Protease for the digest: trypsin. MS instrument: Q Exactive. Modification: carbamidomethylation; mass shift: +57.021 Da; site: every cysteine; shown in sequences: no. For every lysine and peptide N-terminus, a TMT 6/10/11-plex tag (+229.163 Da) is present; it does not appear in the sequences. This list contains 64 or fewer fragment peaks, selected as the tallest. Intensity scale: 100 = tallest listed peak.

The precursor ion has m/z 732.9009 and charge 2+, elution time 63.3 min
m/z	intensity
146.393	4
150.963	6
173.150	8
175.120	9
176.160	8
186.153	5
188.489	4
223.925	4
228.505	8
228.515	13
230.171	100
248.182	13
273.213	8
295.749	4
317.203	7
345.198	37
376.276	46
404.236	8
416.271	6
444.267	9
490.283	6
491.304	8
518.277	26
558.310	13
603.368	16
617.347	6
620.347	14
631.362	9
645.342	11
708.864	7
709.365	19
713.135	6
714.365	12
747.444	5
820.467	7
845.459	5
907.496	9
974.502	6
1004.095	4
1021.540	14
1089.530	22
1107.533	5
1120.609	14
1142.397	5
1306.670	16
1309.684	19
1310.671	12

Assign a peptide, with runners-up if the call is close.
DVNSSIEDK
Confidence: confident
Could also be: none close

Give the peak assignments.
230.171 intact tag | 376.276 y1 | 345.198 b1 | 1089.530 b8 | 1120.609 y8 | 1021.540 y7 | 620.347 y3 | 558.310 b3 | 714.365 b5-H2O | 645.342 b4 | 907.496 y6 | 444.267 b2 | 491.304 y2 | 820.467 y5 | 317.203 a1 | 416.271 a2 | 974.502 b7 | 617.347 a4 | 845.459 b6